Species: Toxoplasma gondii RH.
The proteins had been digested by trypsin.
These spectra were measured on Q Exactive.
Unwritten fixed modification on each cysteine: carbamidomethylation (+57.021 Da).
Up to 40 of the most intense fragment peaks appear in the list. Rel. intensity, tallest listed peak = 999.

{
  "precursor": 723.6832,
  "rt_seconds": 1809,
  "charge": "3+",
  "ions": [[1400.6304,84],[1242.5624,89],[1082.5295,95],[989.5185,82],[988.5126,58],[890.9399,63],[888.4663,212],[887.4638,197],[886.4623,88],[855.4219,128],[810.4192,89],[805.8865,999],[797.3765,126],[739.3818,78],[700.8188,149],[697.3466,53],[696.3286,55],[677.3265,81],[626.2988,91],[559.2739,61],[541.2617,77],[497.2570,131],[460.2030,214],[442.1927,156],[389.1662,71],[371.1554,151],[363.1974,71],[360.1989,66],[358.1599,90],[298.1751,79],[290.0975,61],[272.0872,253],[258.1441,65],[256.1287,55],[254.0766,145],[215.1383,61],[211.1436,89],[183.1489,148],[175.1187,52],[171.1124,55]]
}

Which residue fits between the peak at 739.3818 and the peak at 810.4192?
The gap is 71.0374, which matches alanine (A), residue mass 71.0371.

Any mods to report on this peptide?
None.

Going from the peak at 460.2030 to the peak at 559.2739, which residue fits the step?
The difference is 99.0709, which corresponds to valine (V), residue mass 99.0684.

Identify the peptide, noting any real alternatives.
#1 DSSVAVPLSACSNAALEHANR	0.99

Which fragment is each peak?
  171.1124 int(VA)
  175.1187 y1
  183.1489 int(PL-CO)
  211.1436 int(PL)
  258.1441 int(SVA)
  272.0872 b3-H2O
  290.0975 b3
  298.1751 int(PLS)
  360.1989 y3
  371.1554 b4-H2O
  389.1662 b4
  442.1927 b5-H2O
  460.2030 b5
  497.2570 y4
  541.2617 b6-H2O
  559.2739 b6
  626.2988 y5
  700.8188 y13²⁺
  739.3818 y6
  797.3765 y15-NH3²⁺
  805.8865 y15²⁺
  810.4192 y7
  855.4219 y16²⁺
  890.9399 y17²⁺
  1082.5295 y10
  1242.5624 y11
  1400.6304 y13

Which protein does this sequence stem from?
Protein kinase (TGVEG_231070, V4ZUB4), residues 468 to 488 (not unique: other genes encoding it, 1).

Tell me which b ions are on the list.
b3, b4, b5 and b6.